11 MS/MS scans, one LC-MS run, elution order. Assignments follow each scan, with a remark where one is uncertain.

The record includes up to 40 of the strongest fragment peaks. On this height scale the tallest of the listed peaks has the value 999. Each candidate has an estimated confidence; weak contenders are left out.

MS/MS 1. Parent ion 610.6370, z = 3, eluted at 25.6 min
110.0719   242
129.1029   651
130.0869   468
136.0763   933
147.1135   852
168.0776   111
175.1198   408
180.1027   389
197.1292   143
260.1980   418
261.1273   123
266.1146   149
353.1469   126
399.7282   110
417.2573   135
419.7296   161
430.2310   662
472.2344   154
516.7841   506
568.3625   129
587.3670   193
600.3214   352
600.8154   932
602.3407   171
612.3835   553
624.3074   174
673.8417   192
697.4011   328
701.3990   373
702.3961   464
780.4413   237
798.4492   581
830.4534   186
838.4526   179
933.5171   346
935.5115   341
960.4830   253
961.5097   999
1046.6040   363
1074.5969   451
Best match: DAT[Dehydrated]TIVGDGSTQDAVNKR
Conf.: 0.15
Runners-up: DATT[Dehydrated]IVGDGSTQDAVNKR, 0.15; D[Dehydrated]ATTIVGDGSTQDAVNKR, 0.10; anything else, 0.60
Peak identities (first sequence): 702.3961 [y(6)], 175.1198 [y(1)], 587.3670 [y(5)], 673.8417 [y(13) 2+], 830.4534 [y(7)], 624.3074 [y(12) 2+], 417.2573 [y(3)], 353.1469 [b(4)-H2O]

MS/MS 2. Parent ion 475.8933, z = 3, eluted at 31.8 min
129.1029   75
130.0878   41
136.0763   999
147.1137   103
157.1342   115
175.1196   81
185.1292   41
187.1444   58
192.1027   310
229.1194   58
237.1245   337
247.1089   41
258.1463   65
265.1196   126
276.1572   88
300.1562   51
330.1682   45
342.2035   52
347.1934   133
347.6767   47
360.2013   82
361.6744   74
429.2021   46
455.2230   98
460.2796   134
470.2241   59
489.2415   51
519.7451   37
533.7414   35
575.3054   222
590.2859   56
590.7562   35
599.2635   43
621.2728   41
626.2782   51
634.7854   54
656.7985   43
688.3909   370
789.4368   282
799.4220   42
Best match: LASIGLENTEANR plus a calcium ion in place of two protons (+37.947 Da), site not determined
Conf.: 0.40
Runners-up: anything else, 0.60
Peak identities: 157.1342 [a(2)], 360.2013 [y(3)], 175.1196 [y(1)], 470.2241 [parent-NH3 3+], 590.2859 [y(5)], 489.2415 [y(4)], 656.7985 [y(12) 2+], 185.1292 [b(2)], 621.2728 [y(11) 2+]

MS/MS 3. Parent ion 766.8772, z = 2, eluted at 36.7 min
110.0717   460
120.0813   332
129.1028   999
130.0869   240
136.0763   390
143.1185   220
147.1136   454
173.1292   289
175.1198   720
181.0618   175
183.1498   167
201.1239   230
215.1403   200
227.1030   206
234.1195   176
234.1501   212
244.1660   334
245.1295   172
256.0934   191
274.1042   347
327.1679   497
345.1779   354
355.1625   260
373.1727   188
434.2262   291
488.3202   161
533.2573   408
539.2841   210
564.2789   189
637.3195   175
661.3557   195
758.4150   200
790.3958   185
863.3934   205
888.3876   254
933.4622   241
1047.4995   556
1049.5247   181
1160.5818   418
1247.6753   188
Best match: ESGVINE[Methyl]ENIAESK
Conf.: 0.85
Runners-up: anything else, 0.15
Formula: C63H105N17O27; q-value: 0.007
Peak identities: 129.1028 [y(1)-H2O], 1047.4995 [y(9)], 147.1136 [y(1)], 1160.5818 [y(10)], 345.1779 [y(3)-H2O], 274.1042 [b(3)], 434.2262 [y(4)], 355.1625 [b(4)-H2O], 933.4622 [y(8)], 130.0869 [y(1)-NH3], 661.3557 [y(6)], 256.0934 [b(3)-H2O], 373.1727 [b(4)], 790.3958 [y(7)]

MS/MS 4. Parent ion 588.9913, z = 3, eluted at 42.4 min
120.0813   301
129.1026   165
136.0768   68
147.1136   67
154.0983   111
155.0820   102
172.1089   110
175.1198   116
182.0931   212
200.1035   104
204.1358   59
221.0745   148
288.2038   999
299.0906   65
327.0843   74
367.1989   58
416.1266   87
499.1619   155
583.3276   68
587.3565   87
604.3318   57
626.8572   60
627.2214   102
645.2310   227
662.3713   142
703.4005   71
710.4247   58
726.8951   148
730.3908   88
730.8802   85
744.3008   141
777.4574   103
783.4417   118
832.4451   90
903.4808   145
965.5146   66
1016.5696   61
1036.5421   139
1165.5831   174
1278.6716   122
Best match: QAIEASD[Methyl]AVRPIPDIR
Conf.: 0.60
Runners-up: QAIEASDAVR[Methyl]PIPDIR, 0.25; anything else, 0.15
Peak identities (first sequence): 288.2038 [y(2)], 182.0931 [b(2)-H2O], 726.8951 [y(13) 2+], 662.3713 [y(12) 2+], 783.4417 [y(14) 2+], 175.1198 [y(1)], 172.1089 [a(2)], 200.1035 [b(2)], 730.3908 [b(14)-H2O 2+], 730.8802 [b(14)-NH3 2+], 626.8572 [y(11) 2+], 710.4247 [y(6)]

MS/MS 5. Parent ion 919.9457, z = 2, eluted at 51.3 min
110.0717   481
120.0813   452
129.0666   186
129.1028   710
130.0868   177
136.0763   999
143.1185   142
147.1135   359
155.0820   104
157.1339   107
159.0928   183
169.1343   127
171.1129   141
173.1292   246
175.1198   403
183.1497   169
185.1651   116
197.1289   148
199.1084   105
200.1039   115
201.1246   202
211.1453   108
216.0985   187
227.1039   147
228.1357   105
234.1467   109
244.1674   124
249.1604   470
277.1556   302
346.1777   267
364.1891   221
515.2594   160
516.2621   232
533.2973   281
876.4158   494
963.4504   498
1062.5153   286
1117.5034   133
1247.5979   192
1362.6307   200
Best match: LYSIN[Deamidated]GQVSPMDGELSK
Conf.: 0.90
Formula: C79H127N19O29S
Peak identities: 136.0763 [imm. Y], 129.1028 [y(1)-H2O], 963.4504 [y(9)], 876.4158 [y(8)], 249.1604 [a(2)], 147.1135 [y(1)], 277.1556 [b(2)], 1062.5153 [y(10)], 533.2973 [y(5)], 346.1777 [b(3)-H2O], 173.1292 [int. SI-CO], 516.2621 [y(5)-NH3], 364.1891 [b(3)], 201.1246 [int. SI], 1362.6307 [y(13)], 1247.5979 [y(12)], 130.0868 [y(1)-NH3], 234.1467 [y(2)], 228.1357 [int. QV]

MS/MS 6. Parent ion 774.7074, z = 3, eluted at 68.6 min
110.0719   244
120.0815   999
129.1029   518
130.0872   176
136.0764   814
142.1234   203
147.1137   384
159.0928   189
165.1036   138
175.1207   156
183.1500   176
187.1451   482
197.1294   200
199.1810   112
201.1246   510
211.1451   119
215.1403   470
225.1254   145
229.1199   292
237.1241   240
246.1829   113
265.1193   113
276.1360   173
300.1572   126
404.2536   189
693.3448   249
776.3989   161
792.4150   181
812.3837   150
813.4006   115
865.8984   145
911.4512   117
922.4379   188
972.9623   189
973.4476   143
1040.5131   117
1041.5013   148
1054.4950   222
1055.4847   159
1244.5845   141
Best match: LTYTLDEIEGPFEVSSDGTVK plus a sodium ion in place of a proton (+21.982 Da), site not determined
Conf.: 0.40
Runners-up: anything else, 0.60
Peak identities: 120.0815 [imm. F], 136.0764 [imm. Y], 129.1029 [y(1)-H2O], 201.1246 [int. TV], 187.1451 [a(2)], 215.1403 [b(2)], 147.1137 [y(1)], 229.1199 [int. LD], 693.3448 [y(7)], 237.1241 [int. TY-CO], 1054.4950 [y(19) 2+], 197.1294 [b(2)-H2O], 404.2536 [y(4)], 972.9623 [y(18) 2+], 922.4379 [y(17) 2+], 792.4150 [y(8)], 130.0872 [y(1)-NH3], 865.8984 [y(16) 2+], 265.1193 [int. TY], 246.1829 [y(2)]

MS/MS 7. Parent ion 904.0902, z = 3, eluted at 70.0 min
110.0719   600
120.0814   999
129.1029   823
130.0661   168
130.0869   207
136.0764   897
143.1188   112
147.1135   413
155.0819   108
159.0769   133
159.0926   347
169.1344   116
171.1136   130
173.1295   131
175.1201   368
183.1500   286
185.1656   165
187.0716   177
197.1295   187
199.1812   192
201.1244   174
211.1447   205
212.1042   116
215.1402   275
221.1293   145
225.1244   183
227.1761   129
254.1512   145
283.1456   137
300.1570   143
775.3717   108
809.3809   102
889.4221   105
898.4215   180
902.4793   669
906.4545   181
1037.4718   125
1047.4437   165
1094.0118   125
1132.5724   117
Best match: unknown

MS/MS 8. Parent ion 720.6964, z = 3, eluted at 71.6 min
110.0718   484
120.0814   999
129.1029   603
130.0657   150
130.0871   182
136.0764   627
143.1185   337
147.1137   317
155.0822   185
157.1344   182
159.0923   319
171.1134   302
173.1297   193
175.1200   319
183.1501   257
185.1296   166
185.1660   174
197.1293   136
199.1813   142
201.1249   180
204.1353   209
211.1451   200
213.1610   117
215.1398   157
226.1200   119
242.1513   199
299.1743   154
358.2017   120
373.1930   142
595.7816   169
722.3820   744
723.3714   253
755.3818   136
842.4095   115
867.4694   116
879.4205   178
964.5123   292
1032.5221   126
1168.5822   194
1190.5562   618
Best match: VAQWM[Oxidation]LPFPGATSYMGSIGK isolated at M+3
Conf.: 0.60
Runners-up: VAQW[Oxidation]MLPFPGATSYMGSIGK isolated at M+3, 0.15; anything else, 0.25
Peak identities (first sequence): 120.0814 [imm. F], 136.0764 [imm. Y], 129.1029 [y(1)-H2O], 143.1185 [a(2)], 159.0923 [imm. W], 147.1137 [y(1)], 171.1134 [b(2)], 204.1353 [y(2)], 1168.5822 [y(12)], 130.0871 [y(1)-NH3], 299.1743 [b(3)], 755.3818 [y(7)], 226.1200 [int. PGA], 842.4095 [y(8)]

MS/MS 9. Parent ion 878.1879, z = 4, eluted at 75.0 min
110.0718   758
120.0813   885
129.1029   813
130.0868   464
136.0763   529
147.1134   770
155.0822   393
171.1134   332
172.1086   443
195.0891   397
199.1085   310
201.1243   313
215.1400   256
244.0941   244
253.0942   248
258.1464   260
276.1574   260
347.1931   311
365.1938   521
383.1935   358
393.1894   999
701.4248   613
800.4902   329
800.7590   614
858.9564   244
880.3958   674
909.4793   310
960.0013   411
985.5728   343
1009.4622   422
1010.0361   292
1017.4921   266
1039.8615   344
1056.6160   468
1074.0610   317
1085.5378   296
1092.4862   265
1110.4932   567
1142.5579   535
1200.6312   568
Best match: no confident match

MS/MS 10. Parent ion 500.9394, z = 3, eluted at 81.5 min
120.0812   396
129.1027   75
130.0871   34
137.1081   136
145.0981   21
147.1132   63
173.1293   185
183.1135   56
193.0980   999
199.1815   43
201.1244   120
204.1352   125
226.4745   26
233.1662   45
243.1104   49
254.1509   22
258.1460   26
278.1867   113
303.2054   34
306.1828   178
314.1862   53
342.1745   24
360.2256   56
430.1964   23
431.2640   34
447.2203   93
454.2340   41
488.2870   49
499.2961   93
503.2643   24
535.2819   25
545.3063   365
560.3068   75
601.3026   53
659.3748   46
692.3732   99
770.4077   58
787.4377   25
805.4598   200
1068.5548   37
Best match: DLAT[Dehydrated]AFIQVLGNEK
Conf.: 0.50
Runners-up: D[Dehydrated]LATAFIQVLGNEK, 0.40; anything else, 0.10
Peak identities (first sequence): 120.0812 [imm. F], 201.1244 [a(2)], 447.2203 [y(4)], 129.1027 [y(1)-H2O], 560.3068 [y(5)], 147.1132 [y(1)], 770.4077 [y(7)-NH3], 601.3026 [b(6)], 488.2870 [int. FIQV], 659.3748 [y(6)], 454.2340 [b(5)], 130.0871 [y(1)-NH3], 258.1460 [y(2)-H2O], 787.4377 [y(7)], 430.1964 [y(4)-NH3]

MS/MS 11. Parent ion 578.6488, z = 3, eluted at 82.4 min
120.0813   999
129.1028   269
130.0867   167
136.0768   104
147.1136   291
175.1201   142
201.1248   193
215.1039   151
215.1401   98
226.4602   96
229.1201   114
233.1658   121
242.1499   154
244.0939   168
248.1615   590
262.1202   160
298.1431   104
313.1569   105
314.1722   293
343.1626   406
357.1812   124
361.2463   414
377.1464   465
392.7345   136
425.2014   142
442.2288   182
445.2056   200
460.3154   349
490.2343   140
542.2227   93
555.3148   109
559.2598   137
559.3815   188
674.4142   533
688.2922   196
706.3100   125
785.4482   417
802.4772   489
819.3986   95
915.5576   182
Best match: no confident match

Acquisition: Digestion of the proteins employed trypsin. Fragmented by HCD.